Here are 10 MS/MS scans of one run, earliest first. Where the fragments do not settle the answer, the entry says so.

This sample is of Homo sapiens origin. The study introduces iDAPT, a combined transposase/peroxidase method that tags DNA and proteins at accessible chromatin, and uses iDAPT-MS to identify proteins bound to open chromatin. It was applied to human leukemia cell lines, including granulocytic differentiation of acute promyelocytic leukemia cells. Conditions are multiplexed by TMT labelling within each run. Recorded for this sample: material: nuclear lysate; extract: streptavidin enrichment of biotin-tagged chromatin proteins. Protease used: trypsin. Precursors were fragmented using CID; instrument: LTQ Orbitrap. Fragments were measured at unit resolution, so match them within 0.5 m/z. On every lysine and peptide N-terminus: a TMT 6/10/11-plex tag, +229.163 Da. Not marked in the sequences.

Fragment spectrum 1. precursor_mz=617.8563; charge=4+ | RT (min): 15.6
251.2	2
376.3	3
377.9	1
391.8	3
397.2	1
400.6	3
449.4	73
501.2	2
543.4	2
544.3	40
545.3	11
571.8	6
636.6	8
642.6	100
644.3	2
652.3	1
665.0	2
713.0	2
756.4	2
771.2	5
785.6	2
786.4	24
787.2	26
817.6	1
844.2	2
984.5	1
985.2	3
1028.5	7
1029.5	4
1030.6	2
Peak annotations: b14^3+ (642.6) | b6^2+ (449.4) | y3 (544.3) | y11^2+ (786.4) | y3 iso1 (545.3) | b12^3+ (571.8) | b5^2+ (391.8) | y1 (376.3) | b2 (501.2) | b2^2+ (251.2) | y5 (756.4) | b7 (984.5)
Interpretation: RDPALN(deam)SGVSQKPDPAK - 98%

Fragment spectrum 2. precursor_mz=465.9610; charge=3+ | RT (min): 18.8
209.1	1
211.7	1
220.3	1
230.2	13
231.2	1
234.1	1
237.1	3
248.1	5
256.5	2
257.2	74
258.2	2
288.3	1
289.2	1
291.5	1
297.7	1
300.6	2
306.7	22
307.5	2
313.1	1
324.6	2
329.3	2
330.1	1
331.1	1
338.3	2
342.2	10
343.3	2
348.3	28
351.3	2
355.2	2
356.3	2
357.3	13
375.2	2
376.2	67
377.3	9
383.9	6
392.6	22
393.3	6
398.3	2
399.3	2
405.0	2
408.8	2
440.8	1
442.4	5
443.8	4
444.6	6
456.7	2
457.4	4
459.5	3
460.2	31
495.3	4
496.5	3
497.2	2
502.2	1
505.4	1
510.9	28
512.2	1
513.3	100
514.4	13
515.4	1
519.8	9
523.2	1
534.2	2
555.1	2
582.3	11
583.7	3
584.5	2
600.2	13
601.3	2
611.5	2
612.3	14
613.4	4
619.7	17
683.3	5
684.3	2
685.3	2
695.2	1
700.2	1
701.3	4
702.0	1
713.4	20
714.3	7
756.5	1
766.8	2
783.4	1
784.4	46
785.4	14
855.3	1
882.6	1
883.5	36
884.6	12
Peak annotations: y2 or b3 (513.3) | y2^2+ or b3^2+ (257.2) | y1 (376.2) | b6 (784.4) | y6 or b7 (883.5) | parent-H2O^3+ (460.2) | b5-H2O^2+ (348.3) | b8^2+ (510.9) | y3^2+ (306.7) | b6^2+ (392.6) | b5 (713.4) | b6 iso1 (785.4) | y3 (612.3) | b5^2+ (357.3) | b4 (600.2) | b4-H2O (582.3) | y4^2+ (342.2) | y1 iso1 (377.3) | b5 iso1 (714.3) | y4 (683.3) | y3 iso1 (613.4) | b4 iso1 (601.3) | y8^2+ (534.2) | y4 iso1 (684.3)
Interpretation: VSPSLAVHK - 99%

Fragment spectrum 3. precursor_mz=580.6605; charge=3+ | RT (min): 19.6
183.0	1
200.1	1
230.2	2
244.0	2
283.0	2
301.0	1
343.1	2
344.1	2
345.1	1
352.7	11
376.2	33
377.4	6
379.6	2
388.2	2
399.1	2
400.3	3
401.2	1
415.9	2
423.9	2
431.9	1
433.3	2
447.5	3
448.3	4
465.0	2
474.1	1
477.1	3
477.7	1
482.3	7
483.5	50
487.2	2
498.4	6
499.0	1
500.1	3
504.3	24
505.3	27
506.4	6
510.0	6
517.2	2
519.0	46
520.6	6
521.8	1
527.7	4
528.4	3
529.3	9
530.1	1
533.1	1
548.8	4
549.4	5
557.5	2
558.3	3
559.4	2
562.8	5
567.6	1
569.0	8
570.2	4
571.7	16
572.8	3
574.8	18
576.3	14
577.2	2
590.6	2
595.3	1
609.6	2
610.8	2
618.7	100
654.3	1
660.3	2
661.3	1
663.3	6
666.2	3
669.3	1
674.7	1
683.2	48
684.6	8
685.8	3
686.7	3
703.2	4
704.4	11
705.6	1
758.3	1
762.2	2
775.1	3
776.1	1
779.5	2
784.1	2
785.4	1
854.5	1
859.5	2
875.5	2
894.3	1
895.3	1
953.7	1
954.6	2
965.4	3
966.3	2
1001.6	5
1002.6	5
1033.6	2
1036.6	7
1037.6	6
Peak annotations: b10^2+ (618.7) | b7^2+ (483.5) | b11^2+ (683.2) | b8^2+ (519.0) | y1 (376.2) | y2 (505.3) | parent-H2O^3+ (574.8) | y3 (576.3) | y4 (704.4) | y4^2+ (352.7) | y8^2+ (529.3) | b8 (1036.6) | y2 iso1 (506.4) | y1 iso1 (377.4) | y3-H2O (558.3) | y5^2+ (388.2) | y2-H2O (487.2) | b1 (344.1) | y3 iso1 (577.2) | y4 iso1 (705.6)
Interpretation: NPELPNAAQAQ(deam)K - 95%

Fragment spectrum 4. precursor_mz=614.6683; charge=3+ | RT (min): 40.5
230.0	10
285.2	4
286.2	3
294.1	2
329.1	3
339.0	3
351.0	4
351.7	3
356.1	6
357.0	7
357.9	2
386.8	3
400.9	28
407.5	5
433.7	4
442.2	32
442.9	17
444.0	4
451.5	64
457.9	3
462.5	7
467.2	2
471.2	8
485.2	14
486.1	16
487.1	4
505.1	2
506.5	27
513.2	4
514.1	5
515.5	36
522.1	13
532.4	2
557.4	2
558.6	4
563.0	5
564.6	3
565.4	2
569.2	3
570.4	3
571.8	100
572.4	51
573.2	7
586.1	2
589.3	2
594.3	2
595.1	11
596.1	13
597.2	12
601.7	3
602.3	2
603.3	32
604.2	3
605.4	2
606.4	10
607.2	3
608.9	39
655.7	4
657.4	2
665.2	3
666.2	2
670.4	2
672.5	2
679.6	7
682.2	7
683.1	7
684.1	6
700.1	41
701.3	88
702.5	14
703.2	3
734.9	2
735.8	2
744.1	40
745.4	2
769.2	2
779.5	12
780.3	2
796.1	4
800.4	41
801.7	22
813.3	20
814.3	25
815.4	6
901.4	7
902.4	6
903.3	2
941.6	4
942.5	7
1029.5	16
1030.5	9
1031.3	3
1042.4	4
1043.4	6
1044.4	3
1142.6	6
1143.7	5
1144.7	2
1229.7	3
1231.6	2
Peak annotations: no assignments
Interpretation: none found

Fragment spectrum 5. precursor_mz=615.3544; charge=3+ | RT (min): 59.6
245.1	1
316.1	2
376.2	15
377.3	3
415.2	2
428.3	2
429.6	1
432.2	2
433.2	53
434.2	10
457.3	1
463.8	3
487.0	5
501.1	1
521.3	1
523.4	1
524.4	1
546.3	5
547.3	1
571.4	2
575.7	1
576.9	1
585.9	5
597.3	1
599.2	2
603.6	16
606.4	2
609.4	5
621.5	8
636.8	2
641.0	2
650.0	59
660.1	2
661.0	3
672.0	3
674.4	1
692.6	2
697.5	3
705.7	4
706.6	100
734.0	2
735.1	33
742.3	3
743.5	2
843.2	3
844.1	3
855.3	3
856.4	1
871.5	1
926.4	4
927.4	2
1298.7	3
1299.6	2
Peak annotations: b12^2+ (706.6) | b11^2+ (650.0) | y2 (433.2) | b13^2+ (735.1) | y1 (376.2) | y2 iso1 (434.2) | b10^2+ (621.5) | b9^2+ (585.9) | parent-H2O^3+ (609.4) | y3 (546.3) | b7 (926.4) | b5 (742.3) | b11 (1298.7) | b6 (855.3) | y1 iso1 (377.3) | b12-H2O^2+ (697.5) | b7^2+ (463.8) | b5 iso1 (743.5) | b7 iso1 (927.4) | b11 iso1 (1299.6) | y3 iso1 (547.3) | b6 iso1 (856.4)
Interpretation: NLN(deam)GILADEAGLGK - 85%; else something unlisted - 15%

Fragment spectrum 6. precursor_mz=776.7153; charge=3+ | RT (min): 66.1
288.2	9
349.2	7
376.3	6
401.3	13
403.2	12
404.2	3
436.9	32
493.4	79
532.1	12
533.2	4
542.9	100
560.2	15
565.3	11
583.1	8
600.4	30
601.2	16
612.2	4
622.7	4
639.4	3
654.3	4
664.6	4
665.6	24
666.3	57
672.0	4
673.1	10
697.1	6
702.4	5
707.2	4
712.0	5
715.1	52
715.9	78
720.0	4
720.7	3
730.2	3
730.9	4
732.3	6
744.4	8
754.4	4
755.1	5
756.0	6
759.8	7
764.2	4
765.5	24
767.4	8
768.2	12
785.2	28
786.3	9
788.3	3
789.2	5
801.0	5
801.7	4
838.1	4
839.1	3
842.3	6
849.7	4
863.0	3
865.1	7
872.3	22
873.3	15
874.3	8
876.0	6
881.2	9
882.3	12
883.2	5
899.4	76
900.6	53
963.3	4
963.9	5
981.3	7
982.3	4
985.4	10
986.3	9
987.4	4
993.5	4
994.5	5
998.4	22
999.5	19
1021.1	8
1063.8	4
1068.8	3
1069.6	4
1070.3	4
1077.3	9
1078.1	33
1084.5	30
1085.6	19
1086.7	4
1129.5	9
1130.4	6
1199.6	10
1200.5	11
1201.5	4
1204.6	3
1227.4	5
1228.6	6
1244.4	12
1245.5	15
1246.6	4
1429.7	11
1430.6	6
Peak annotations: b8^2+ (542.9) | b7^2+ (493.4) | y8 (899.4) | b11^2+ (715.1) | b9^2+ (600.4) | b8 (1084.5) | y7 (785.2) | b10^2+ (665.6) | y9 (998.4) | b6 (872.3) | b8 iso1 (1085.6) | b6 iso1 (873.3) | b5^2+ (401.3) | y8-NH3 (882.3) | y11 (1244.4) | y4 (532.1) | y3 (403.2) | y7-NH3 (768.2) | y10^2+ (565.3) | b11 (1429.7) | b9 (1199.6) | b7 (985.4) | b18^2+ (1077.3) | y2 (288.2) | y10 (1129.5) | y7 iso1 (786.3) | y8-H2O (881.2) | b17^2+ (1021.1) | y9-NH3 (981.3) | b11 iso1 (1430.6) | y10 iso1 (1130.4) | y8-NH3 iso1 (883.2) | y11-NH3 (1227.4) | y11^2+ (622.7) | y14^2+ (764.2) | y4 iso1 (533.2) | y9-NH3 iso1 (982.3) | b4 (730.2) | y3 iso1 (404.2)
Interpretation: DQQEAALVDMVND(-h2o)GVEDLR - 75%; else DQQEAALVDMVNDGVE(-h2o)DLR - 10%; else something unlisted - 15%
Same sequence; the site is what is uncertain.

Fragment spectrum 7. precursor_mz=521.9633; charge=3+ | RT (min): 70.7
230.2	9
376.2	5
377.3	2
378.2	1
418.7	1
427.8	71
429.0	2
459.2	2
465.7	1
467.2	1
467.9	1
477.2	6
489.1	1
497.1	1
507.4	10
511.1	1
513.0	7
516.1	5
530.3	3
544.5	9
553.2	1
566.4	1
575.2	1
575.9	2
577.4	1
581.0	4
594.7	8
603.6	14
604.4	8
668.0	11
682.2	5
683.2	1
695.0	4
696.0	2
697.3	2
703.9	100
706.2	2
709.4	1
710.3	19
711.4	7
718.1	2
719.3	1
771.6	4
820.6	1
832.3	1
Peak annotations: b7^2+ (544.5) | b8^2+ or y8^2+ (594.7) | y2 (477.2) | parent-H2O^3+ (516.1) | y1 (376.2)
Interpretation: FGFEIIETK + a sodium ion in place of a proton (+21.982 Da) (site open) - 40%; else something unlisted - 60%

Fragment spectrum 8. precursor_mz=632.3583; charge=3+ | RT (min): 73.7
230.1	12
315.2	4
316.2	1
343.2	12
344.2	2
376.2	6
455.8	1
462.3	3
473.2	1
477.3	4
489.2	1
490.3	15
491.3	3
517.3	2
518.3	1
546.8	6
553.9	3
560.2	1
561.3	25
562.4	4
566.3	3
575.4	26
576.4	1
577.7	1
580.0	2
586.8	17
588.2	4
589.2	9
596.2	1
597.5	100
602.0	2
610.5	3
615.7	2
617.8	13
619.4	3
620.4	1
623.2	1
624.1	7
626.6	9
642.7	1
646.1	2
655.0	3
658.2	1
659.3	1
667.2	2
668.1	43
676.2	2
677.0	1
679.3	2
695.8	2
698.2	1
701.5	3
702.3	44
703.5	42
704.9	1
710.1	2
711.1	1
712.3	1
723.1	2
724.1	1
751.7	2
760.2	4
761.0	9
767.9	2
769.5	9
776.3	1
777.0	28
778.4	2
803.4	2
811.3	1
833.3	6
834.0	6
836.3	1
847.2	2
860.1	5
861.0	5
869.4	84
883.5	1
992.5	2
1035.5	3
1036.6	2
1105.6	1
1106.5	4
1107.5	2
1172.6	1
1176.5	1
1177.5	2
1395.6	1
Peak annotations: no assignments
Interpretation: unknown

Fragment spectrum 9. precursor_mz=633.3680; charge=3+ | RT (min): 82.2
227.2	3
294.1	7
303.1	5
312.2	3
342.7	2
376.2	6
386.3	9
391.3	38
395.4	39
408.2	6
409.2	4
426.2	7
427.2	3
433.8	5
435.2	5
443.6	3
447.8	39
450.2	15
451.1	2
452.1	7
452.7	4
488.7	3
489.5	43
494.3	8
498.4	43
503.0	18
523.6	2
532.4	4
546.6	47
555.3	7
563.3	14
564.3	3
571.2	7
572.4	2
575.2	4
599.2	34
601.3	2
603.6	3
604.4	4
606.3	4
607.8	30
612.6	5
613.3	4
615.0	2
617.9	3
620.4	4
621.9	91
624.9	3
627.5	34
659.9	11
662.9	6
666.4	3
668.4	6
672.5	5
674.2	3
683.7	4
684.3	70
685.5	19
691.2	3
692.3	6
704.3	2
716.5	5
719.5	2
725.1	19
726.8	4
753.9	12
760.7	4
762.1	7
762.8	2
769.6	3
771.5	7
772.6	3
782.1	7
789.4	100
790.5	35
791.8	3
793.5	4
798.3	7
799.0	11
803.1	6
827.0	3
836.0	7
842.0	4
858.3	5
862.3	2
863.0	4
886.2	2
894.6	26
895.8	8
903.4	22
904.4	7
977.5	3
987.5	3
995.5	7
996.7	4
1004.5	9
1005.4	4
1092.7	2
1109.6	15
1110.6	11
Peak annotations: y6 (789.4) | b4 (684.3) | b7^2+ (498.4) | b7-H2O^2+ (489.5) | b6^2+ (447.8) | y6^2+ (395.4) | b5^2+ (391.3) | y6 iso1 (790.5) | parent-H2O^3+ (627.5) | y10^2+ (607.8) | b6 (894.6) | y7 (903.4) | b4 iso1 (685.5) | b11^2+ (725.1) | y8^2+ (503.0) | y3 (450.2) | b8 (1109.6) | y4 (563.3) | b10-H2O^2+ or b10-NH3^2+ (659.9) | b8 iso1 (1110.6) | y8 (1004.5) | b6 iso1 (895.8) | y7 iso1 (904.4) | b7 (995.5) | b3 (571.2) | y5 (692.3) | y2 (303.1) | y8 iso1 (1005.4) | b7 iso1 (996.7) | b4-H2O (666.4) | y4 iso1 (564.3) | y3 iso1 (451.1)
Interpretation: VIELPLTNPELFQR - 99%

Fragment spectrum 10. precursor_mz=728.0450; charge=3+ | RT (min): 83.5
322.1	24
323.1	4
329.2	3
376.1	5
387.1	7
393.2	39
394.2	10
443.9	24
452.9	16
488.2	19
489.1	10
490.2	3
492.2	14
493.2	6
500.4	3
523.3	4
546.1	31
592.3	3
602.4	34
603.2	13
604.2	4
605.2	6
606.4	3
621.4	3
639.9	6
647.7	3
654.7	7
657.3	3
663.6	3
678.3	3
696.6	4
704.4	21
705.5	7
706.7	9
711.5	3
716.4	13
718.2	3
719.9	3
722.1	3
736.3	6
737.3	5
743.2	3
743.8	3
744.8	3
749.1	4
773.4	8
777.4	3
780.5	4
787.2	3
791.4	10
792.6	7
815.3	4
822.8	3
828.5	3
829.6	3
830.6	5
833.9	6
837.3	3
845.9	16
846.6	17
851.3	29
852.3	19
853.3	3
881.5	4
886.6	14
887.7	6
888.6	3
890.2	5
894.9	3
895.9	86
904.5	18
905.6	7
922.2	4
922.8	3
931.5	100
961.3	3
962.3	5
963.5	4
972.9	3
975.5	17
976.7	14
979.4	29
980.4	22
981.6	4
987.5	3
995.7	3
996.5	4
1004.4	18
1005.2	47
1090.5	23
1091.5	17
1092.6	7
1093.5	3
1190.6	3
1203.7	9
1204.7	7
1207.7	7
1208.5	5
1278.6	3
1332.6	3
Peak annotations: b14^2+ (895.9) | y3 (393.2) | b9^2+ (602.4) | b8^2+ (546.1) | y8 (979.4) | y7 (851.3) | y2 (322.1) | b8 (1090.5) | y8 iso1 (980.4) | b4 (704.4) | y7 iso1 (852.3) | b7^2+ (488.2) | b6 (904.5) | b16^2+ (1004.4) | b7 (975.5) | b8 iso1 (1091.5) | b13^2+ (845.9) | b6^2+ (452.9) | y4 (492.2) | b14-H2O^2+ (886.6) | y3 iso1 (394.2) | b5 (791.4) | b9 (1203.7) | b5-H2O (773.4) | b4 iso1 (705.5) | b6 iso1 (905.6) | b9 iso1 (1204.7) | y6 (736.3) | y11^2+ (639.9) | y4 iso1 (493.2) | y3-NH3 (376.1) | y11 (1278.6) | y5 (621.4) | b1 (329.2)
Interpretation: VFEVSLADLQN(deam)DEVAFR - 95%